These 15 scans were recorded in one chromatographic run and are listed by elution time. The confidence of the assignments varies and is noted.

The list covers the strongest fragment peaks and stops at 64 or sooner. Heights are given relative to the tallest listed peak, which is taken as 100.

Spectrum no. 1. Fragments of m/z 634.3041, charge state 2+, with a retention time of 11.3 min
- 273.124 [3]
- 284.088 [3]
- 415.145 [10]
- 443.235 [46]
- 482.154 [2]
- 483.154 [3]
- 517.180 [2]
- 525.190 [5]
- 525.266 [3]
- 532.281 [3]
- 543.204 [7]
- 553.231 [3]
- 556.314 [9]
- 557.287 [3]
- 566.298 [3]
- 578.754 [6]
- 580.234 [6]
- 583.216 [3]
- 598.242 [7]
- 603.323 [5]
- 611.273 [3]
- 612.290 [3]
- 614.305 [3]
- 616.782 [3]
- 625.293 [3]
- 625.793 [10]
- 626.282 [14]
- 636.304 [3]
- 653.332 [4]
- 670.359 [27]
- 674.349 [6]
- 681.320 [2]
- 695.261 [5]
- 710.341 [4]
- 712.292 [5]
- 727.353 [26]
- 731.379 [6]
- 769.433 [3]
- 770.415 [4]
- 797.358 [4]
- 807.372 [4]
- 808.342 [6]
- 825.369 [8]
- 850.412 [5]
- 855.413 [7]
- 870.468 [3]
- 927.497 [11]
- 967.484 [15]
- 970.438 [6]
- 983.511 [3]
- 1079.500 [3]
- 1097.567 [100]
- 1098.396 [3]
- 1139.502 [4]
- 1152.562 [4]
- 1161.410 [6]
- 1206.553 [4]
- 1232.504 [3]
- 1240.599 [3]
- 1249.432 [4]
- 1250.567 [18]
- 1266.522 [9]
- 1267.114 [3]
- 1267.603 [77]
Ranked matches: {"DGQD[Dehydrated]TVNLPGNR": "70%", "DGQDT[Dehydrated]VNLPGNR": "15%"}
The fragments leave the site open.
Peak assignments (top candidate): 443.235 y4, 670.359 y6, 967.484 y9, 625.793 p-NH3++, 556.314 y5, 825.369 b8, 598.242 b6, 808.342 b8-NH3, 580.234 b6-H2O, 712.292 b7, 695.261 b7-NH3, 653.332 y6-NH3, 1152.562 y11, 807.372 b8-H2O, 870.468 y8, 273.124 a3, 625.293 p-H2O++, 769.433 y7, 284.088 b3-NH3, 482.154 b5-NH3

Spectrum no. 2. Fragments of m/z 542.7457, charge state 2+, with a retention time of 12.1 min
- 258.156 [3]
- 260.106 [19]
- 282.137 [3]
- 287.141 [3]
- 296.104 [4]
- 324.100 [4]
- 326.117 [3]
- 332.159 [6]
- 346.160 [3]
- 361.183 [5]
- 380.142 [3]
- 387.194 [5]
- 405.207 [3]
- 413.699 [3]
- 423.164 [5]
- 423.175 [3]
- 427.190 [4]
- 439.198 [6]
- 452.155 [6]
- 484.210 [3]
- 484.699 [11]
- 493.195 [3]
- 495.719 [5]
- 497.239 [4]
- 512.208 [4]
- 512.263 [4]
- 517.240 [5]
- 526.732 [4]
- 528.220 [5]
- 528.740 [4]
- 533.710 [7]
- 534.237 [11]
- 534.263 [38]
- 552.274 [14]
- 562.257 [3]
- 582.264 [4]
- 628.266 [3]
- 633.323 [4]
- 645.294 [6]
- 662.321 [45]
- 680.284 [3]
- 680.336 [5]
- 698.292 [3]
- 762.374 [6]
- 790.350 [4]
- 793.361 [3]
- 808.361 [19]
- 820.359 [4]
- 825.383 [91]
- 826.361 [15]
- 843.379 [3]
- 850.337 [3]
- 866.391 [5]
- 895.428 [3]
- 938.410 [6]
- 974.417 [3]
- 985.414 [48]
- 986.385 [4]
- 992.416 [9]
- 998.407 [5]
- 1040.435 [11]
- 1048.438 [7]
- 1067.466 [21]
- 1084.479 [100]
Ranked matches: no confident match

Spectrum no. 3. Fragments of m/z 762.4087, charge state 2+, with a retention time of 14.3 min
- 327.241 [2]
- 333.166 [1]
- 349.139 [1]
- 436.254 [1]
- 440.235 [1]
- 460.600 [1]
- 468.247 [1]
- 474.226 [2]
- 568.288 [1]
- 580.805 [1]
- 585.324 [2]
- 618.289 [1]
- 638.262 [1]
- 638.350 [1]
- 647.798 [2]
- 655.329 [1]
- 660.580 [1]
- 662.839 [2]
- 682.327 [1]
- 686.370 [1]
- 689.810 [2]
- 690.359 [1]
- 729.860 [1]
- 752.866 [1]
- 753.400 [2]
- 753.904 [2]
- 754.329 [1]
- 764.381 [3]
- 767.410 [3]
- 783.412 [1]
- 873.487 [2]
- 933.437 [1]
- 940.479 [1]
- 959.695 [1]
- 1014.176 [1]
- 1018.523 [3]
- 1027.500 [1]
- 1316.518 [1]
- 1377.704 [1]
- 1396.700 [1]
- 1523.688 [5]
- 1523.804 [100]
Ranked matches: {"KVVEETAPYAAAFK": "75%", "something else": "25%"}
Peak assignments: 1523.804 p, 767.410 y7, 585.324 b5, 753.904 p-NH3++, 753.400 p-H2O++, 327.241 b3, 686.370 b6, 436.254 y4, 1377.704 b13, 568.288 b5-NH3

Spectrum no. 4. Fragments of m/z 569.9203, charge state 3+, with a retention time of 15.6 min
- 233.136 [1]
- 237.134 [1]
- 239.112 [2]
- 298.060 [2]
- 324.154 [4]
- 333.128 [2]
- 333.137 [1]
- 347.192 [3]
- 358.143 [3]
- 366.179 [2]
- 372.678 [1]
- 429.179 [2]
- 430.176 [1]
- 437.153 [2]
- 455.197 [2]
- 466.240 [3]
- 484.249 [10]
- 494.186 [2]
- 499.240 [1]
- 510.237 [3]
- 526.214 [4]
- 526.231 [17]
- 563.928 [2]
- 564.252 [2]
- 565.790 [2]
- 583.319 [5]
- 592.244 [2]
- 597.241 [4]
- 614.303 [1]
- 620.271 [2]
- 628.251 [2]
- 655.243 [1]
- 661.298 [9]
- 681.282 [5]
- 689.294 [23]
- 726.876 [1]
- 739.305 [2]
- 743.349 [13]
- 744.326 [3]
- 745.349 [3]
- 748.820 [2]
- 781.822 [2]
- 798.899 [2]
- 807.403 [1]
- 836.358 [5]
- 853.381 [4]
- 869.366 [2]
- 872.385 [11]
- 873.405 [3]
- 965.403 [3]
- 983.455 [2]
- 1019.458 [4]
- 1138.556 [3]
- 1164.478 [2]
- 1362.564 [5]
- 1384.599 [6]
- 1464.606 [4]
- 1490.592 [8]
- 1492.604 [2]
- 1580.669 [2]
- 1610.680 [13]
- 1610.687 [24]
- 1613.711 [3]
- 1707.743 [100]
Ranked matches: {"PPEMAYFEC[Carbamidomethyl]VHEAK": "99%"}
Modified residues: carbamidomethylation on C9; Share of listed intensity explained: 74%
Peak assignments: 1707.743 p, 1610.687 y13, 689.294 b6, 526.231 b5, 743.349 y6, 872.385 y7, 484.249 y4, 661.298 a6, 1490.592 b12, 1384.599 y11, 583.319 y5, 836.358 b7, 681.282 b11++, 1019.458 y8, 324.154 b3, 358.143 int(PEM), 510.237 y8++, 965.403 b8, 347.192 y3, 466.240 y4-H2O, 455.197 b4, 366.179 int(VHE), 429.179 int(PEMA), 739.305 int(PEMAYF), 592.244 int(PEMAY), 237.134 int(VH)

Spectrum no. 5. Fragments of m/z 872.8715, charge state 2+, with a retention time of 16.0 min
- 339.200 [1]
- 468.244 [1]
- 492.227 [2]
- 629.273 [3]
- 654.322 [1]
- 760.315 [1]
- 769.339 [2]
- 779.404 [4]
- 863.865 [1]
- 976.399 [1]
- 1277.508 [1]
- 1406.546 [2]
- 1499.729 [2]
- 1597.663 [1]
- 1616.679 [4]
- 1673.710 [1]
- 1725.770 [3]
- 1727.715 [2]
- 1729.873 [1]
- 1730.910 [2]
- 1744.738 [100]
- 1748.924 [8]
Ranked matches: {"AGPIEWDSEMHGMER": "90%"}
Modified residues: none; Share of listed intensity explained: 85%
Peak assignments: 1744.738 p, 1616.679 y13, 629.273 y5, 492.227 y4, 769.339 b7, 1406.546 y11, 468.244 b5, 976.399 y8, 1673.710 y14, 1277.508 y10, 760.315 y6, 863.865 p-H2O++, 339.200 b4, 654.322 b6

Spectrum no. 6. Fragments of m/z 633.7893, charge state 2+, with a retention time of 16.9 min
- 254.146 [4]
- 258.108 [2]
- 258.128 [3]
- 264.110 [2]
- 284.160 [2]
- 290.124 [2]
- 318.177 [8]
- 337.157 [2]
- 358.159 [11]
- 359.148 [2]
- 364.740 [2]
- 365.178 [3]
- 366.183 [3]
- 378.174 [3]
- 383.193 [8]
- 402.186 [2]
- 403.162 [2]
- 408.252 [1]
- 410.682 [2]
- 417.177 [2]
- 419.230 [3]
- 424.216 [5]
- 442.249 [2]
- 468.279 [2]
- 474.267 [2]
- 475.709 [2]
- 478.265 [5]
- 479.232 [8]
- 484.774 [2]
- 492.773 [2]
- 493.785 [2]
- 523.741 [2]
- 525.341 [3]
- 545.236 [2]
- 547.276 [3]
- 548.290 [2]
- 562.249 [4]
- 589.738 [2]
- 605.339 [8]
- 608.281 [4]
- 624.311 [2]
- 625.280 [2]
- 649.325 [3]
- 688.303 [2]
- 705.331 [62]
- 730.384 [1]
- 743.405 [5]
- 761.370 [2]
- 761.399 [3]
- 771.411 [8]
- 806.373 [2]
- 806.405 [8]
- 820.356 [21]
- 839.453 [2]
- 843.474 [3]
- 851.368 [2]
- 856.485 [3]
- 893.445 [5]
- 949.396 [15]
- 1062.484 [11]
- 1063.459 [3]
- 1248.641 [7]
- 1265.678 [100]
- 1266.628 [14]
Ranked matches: {"GFLEDPEW[Trp->Kynurenin]NR": "85%", "something else": "15%"}
Modified residues: oxidation to kynurenine on W8; Share of listed intensity explained: 37%
Peak assignments: 705.331 y5, 820.356 y6, 949.396 y7, 1062.484 y8, 358.159 int(LED), 479.232 y3, 318.177 b3, 608.281 y4, 562.249 b5, 688.303 y5-NH3, 410.682 y6++, 625.280 p-NH3++, 417.177 int(PEW[Trp->Kynurenin])

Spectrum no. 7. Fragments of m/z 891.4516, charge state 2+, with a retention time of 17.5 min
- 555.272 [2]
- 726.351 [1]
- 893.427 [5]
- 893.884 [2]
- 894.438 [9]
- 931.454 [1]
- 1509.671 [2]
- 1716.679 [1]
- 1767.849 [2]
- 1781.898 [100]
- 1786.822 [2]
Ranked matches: no confident match

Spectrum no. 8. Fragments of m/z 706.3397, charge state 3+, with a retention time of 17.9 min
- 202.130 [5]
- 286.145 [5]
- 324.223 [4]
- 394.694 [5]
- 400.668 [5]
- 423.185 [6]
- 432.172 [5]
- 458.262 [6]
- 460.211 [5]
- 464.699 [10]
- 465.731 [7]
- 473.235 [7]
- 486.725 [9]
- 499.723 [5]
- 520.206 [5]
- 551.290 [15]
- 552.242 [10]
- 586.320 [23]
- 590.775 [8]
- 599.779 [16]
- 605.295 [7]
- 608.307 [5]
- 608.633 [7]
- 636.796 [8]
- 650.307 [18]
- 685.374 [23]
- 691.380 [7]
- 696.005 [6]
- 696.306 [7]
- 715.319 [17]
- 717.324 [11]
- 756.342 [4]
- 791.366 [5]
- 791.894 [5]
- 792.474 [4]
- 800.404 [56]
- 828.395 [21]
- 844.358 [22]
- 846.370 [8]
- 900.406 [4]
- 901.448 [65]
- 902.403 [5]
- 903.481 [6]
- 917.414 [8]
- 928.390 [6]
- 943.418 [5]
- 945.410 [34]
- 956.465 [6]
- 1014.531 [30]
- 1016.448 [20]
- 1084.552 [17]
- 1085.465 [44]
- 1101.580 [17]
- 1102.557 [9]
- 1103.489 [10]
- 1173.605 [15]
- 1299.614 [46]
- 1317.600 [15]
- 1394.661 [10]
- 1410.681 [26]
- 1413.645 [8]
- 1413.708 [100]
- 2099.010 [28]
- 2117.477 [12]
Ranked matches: {"YMHSPVETASLTDVE[Dehydrated]NTIK": "45%", "YMHSPVETASLTDVENT[Dehydrated]IK": "40%", "something else": "15%"}
The fragments leave the site open.
Peak assignments (top candidate): 901.448 y8, 800.404 y7, 1299.614 b12-H2O, 1085.465 b10-H2O, 945.410 b8, 1014.531 y9, 586.320 y5, 685.374 y6, 844.358 b7, 1016.448 b9, 650.307 b12-H2O++, 1084.552 y10-NH3, 1101.580 y10, 715.319 b6, 599.779 b11-H2O++, 551.290 y10++, 1317.600 b12, 1103.489 b10, 552.242 b10++, 917.414 a8, 458.262 y4-NH3, 432.172 b3, 499.723 b9-H2O++, 608.307 y17+++

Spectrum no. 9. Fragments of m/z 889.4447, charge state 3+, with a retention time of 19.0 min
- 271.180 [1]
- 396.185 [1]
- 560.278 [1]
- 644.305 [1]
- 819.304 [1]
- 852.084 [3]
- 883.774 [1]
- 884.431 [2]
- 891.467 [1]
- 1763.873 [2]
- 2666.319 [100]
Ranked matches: {"LGGANFTEIPINRPIC[Carbamidomethyl]PFHN[Deamidated]NQR": "20%", "LGGANFTEIPINRPIC[Carbamidomethyl]PFHNN[Deamidated]QR": "15%", "LGGANFTEIPIN[Deamidated]RPIC[Carbamidomethyl]PFHNNQR": "15%", "something else": "50%"}
The fragments leave the site open.
Peak assignments (top candidate): 2666.319 p, 1763.873 y14, 560.278 b6, 644.305 b7-NH3, 396.185 b5-NH3, 883.774 p-NH3+++

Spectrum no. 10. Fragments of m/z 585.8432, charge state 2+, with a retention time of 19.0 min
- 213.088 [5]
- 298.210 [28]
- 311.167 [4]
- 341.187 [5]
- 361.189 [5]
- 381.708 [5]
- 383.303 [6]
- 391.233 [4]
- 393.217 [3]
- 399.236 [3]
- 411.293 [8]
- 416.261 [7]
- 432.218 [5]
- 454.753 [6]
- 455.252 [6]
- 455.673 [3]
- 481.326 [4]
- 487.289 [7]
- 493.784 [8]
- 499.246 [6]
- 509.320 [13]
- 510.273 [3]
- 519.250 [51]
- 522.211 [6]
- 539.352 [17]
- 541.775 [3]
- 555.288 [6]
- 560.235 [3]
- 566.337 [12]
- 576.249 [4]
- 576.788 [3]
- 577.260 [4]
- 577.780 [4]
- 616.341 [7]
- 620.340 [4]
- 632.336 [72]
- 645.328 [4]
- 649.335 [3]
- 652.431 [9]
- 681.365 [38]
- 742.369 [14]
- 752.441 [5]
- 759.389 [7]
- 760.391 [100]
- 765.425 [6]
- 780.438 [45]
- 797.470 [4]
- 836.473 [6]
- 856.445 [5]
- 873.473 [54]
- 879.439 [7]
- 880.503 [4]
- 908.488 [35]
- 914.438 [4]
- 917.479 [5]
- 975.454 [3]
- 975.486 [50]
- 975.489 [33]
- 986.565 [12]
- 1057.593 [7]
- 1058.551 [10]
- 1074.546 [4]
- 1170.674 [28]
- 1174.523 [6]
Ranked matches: {"IALIQLSADAR": "99%"}
Modified residues: none; Share of listed intensity explained: 54%
Peak assignments: 760.391 y7, 632.336 y6, 873.473 y8, 519.250 y5, 908.488 b9-NH3, 298.210 b3, 1170.674 p, 539.352 b5, 742.369 y7-H2O, 986.565 y9, 652.431 b6, 493.784 y9++, 411.293 b4, 1057.593 y10, 856.445 y8-NH3, 361.189 y3, 432.218 y4

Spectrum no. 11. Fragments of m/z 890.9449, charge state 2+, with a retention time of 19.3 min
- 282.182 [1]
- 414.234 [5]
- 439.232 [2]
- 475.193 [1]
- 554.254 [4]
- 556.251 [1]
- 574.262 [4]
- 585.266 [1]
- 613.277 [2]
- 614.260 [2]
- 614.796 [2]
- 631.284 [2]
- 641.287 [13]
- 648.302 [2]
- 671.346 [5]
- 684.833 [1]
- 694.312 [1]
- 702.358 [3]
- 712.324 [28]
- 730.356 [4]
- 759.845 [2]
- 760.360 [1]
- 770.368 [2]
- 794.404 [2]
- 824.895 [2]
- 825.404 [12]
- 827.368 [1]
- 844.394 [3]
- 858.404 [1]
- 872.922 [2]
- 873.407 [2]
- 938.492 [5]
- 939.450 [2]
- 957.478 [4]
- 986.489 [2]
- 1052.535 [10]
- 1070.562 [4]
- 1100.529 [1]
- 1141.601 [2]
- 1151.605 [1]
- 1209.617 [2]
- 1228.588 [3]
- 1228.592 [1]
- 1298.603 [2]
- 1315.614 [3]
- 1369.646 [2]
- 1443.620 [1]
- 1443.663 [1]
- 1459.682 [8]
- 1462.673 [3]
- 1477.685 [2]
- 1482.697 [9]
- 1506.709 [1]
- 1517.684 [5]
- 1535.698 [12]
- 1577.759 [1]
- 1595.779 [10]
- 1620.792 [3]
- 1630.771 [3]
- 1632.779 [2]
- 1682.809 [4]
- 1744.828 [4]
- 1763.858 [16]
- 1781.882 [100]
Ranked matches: {"RENASISDINQSYGIL isolated at M+1": "90%"}
Modified residues: none; Share of listed intensity explained: 13%
Peak assignments: 1535.698 b14, 671.346 b6, 1517.684 b14-H2O, 1315.614 b12, 1630.771 b15-H2O, 1298.603 b12-NH3, 824.895 b15++, 759.845 b14-NH3++, 873.407 b8, 614.796 b11++, 986.489 b9, 794.404 y7, 1100.529 b10, 1228.592 b11

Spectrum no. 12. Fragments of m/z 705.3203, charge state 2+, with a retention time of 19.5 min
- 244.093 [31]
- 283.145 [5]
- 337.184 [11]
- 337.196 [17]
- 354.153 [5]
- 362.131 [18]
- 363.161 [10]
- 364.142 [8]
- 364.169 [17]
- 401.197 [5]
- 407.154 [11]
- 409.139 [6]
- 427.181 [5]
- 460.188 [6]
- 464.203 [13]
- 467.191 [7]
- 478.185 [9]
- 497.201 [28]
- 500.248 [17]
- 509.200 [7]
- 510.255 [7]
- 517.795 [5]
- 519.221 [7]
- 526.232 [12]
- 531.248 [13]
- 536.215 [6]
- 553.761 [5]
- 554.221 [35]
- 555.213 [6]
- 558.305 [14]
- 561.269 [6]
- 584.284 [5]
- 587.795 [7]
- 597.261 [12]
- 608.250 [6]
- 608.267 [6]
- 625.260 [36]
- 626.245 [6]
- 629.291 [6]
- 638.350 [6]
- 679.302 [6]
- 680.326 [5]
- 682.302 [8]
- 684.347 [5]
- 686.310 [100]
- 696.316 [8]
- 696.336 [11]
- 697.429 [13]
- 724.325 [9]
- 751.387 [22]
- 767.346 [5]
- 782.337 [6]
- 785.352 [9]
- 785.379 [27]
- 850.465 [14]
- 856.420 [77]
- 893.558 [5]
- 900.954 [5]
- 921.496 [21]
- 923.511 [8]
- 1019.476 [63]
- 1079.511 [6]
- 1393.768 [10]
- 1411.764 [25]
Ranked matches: {"GADFYAVGEYW[Trp->Kynurenin]K": "90%"}
Modified residues: oxidation to kynurenine on W11; Share of listed intensity explained: 52%
Peak assignments: 686.310 y5, 856.420 y7, 1019.476 y8, 625.260 b6, 554.221 b5, 244.093 b3, 497.201 int(ADFY), 785.379 y6, 500.248 y3, 597.261 a6, 337.184 y2, 696.336 a7, 724.325 b7, 696.316 p-H2O++, 536.215 b5-H2O, 629.291 y4

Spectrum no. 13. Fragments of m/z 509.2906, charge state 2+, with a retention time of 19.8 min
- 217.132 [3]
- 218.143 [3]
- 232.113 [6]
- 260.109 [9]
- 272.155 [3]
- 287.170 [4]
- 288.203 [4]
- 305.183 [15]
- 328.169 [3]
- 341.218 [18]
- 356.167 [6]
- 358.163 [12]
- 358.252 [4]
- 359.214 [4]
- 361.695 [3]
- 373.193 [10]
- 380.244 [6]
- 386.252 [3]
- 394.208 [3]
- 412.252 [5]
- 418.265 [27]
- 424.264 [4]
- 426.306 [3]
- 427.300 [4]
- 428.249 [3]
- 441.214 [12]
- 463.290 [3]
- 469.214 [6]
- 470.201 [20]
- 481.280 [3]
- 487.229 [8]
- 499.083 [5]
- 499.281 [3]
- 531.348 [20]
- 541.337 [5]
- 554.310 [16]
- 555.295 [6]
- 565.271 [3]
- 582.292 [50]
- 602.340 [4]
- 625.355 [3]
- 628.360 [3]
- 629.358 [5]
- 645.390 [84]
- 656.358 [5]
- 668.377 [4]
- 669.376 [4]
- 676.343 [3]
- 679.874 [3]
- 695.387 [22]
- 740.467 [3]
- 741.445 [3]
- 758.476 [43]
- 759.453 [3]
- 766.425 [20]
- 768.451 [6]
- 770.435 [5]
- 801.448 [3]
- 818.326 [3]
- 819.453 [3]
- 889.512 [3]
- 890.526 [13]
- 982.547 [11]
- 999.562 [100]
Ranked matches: {"QMINILASK": "99%"}
Modified residues: none; Share of listed intensity explained: 49%
Peak assignments: 645.390 y6, 758.476 y7, 418.265 y4, 695.387 b6-H2O, 470.201 b4-NH3, 766.425 b7-H2O, 531.348 y5, 341.218 int(INI), 305.183 y3, 373.193 b3, 260.109 b2, 487.229 b4, 469.214 b4-H2O, 356.167 b3-NH3, 232.113 a2, 412.252 int(NILA), 287.170 y3-H2O, 740.467 y7-H2O, 628.360 y6-NH3, 741.445 y7-NH3, 889.512 y8

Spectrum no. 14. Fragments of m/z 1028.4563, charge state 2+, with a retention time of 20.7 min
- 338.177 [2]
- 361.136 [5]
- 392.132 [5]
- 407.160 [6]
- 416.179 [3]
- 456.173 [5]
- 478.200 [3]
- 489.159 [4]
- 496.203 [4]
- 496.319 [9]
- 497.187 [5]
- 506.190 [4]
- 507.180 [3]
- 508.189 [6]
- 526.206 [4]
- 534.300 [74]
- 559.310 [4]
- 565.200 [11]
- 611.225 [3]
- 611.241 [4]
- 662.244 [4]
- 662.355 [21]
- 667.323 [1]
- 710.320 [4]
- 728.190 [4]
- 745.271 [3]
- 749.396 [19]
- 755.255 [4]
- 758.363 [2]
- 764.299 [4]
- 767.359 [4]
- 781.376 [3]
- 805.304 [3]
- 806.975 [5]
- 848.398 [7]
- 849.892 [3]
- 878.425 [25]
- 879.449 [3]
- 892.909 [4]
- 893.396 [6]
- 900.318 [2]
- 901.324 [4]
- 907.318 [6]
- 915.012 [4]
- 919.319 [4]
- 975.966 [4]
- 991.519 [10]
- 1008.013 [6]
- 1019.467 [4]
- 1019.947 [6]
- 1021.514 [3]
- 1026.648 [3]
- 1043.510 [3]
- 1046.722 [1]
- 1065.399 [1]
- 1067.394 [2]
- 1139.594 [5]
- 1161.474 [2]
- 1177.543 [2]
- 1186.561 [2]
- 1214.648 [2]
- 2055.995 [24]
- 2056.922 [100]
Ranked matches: {"ASDSYSC[Carbamidomethyl]FFLESQPVYR": "99%"}
Modified residues: carbamidomethylation on C7; Share of listed intensity explained: 38%
Peak assignments: 534.300 y4, 878.425 y7, 662.355 y5, 749.396 y6, 991.519 y8, 848.398 y13++, 1019.947 p-NH3++, 361.136 b4, 506.190 b5-H2O, 1019.467 p-H2O++, 611.225 b6, 338.177 y2, 758.363 y12-NH3++, 900.318 b8-H2O, 1065.399 b9

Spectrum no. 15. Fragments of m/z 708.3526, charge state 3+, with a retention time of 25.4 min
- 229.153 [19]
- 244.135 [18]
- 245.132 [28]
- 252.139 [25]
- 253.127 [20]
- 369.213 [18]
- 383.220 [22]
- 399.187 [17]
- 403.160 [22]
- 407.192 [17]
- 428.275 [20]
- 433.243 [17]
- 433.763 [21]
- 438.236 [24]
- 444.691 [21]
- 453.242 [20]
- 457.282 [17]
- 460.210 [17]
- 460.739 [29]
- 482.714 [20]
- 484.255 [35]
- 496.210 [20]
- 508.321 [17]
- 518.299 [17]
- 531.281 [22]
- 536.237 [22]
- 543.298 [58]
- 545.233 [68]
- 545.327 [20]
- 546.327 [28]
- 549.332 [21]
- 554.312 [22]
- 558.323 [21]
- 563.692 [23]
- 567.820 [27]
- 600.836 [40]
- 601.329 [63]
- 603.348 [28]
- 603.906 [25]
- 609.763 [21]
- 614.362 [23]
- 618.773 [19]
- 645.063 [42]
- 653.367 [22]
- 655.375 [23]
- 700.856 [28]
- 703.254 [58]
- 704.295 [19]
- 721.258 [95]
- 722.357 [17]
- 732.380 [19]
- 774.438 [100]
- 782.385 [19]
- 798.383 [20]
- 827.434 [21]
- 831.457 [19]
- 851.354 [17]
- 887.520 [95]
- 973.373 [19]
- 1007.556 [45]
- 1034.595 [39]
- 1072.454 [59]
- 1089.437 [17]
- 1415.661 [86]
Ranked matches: {"C[Carbamidomethyl]EIC[Carbamidomethyl]SAPATVFLTQIIN[Deamidated]GK": "70%", "something else": "30%"}
Peak assignments: 774.438 y7, 721.258 b6, 887.520 y8, 703.254 b6-H2O, 1034.595 y9, 653.367 y12++, 403.160 b3, 558.323 y10-H2O++, 545.327 y5, 369.213 int(PATV)

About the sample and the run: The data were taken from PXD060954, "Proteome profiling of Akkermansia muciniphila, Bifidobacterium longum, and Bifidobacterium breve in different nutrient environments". The sample was obtained from Akkermansia muciniphila ATCC BAA-835. Conditions of this sample: strain: ATCC BAA-835; treatment: monoculture; medium: BHI base medium; material: cell pellet; time: 24 h. Proteins were cut into peptides with trypsin. Data acquired on timsTOF Pro.